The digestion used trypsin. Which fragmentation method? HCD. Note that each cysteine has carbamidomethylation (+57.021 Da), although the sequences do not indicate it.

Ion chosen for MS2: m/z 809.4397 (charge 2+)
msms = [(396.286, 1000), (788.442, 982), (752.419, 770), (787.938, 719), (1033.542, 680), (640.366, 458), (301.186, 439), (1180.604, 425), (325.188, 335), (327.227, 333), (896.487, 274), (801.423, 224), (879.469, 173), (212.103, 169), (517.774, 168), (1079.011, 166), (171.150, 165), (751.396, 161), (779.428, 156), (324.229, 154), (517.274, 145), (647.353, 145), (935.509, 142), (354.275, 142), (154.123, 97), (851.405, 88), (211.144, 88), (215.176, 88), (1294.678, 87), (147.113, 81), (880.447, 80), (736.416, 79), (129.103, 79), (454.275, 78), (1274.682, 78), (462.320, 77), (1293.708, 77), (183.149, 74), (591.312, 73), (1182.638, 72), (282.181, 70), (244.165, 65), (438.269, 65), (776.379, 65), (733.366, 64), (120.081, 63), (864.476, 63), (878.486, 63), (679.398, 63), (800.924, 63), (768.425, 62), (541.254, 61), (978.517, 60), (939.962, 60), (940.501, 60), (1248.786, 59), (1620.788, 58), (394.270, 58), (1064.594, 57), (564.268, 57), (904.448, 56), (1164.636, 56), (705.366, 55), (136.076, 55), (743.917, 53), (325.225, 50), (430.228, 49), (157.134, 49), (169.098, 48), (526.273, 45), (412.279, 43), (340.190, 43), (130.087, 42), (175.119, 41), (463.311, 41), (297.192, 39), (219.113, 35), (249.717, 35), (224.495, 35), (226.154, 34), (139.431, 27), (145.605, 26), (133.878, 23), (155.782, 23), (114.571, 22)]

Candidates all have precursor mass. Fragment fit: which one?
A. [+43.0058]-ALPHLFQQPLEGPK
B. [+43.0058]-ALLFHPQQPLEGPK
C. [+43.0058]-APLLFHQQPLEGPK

C
Ion types: b and y; matched: 12 for A, 9 for B and 17 for C.

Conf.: 99%
Fragment matches:
* 147.11 = y(1)
* 244.17 = y(2)
* 301.19 = y(3)
* 430.23 = y(4)
* 640.37 = y(6)
* 768.43 = y(7)
* 896.49 = y(8)
* 1033.54 = y(9)
* 517.27 = y(9)^2
* 1180.60 = y(10)
* 1293.71 = y(11)
* 647.35 = y(11)^2
* 752.42 = y(13)^2
* 212.10 = b(2)
* 325.19 = b(3)
* 438.27 = b(4)
* 978.52 = b(8)
* 129.10 = y(1)-H2O
* 130.09 = y(1)-NH3
* 226.15 = y(2)-H2O
* 751.40 = y(7)-NH3
* 878.49 = y(8)-H2O
* 879.47 = y(8)-NH3
* 743.92 = y(13)-NH3^2
* 297.19 = a(3)
* 800.92 = prec-NH3^2
* 183.15 = int PL-CO
* 211.14 = int PL
* 324.23 = int PLL
* 541.25 = int FHQQ
* 736.42 = int PLLFHQ
* 120.08 = imm(F)
* 517.77 = y(9)^2 M+1